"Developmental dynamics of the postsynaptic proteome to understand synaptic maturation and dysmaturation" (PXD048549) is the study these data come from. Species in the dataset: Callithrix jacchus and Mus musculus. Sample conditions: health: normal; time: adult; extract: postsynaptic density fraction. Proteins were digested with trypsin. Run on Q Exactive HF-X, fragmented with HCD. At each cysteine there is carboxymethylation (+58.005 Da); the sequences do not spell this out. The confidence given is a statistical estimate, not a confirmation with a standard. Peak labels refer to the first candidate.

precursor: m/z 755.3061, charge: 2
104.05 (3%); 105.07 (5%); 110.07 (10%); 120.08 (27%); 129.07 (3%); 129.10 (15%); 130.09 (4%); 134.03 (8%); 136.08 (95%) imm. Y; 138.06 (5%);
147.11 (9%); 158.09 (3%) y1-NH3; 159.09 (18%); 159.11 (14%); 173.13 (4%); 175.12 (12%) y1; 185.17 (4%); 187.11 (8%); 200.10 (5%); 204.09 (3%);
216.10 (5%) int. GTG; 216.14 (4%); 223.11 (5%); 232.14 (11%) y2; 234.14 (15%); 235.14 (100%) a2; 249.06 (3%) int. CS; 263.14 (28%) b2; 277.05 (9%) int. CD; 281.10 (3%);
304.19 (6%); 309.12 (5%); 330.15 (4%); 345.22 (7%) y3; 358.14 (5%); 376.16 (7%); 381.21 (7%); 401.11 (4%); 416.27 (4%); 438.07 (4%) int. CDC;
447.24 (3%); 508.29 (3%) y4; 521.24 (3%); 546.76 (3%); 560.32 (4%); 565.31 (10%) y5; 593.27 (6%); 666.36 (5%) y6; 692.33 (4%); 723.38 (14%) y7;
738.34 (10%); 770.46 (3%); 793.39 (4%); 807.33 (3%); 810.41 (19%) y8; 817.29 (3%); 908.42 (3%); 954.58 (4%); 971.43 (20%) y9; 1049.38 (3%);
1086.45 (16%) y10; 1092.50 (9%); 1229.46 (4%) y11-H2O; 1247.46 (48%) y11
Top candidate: YVCDCSGTGYLGR
Chance of being right: 0.99
Other possibilities: none close
Calculated mass: 1508.5912 Da | Intensity explained: 60% | Cleavages seen: 11 of 12 | Stretches of unproven order: Y1-V2